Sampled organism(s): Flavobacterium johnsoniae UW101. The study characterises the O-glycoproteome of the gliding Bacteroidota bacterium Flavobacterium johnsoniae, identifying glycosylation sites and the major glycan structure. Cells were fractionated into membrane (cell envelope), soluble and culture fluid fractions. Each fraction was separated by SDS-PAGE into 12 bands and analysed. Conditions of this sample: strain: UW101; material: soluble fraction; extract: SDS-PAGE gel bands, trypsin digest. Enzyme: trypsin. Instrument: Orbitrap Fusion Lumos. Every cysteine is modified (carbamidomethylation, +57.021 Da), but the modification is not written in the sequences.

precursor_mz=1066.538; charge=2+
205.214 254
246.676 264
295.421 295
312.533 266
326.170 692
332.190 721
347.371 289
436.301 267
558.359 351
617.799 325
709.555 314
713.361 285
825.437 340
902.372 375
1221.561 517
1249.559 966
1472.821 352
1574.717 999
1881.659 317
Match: [+43.0058]-MNVRDNEVFTPIDLINAK
Match confidence: very low, 30%
Marked peaks:
326.170 int PID
332.190 y3
558.359 y5
902.372 b7
1221.561 a10
1249.559 b10
1574.717 b13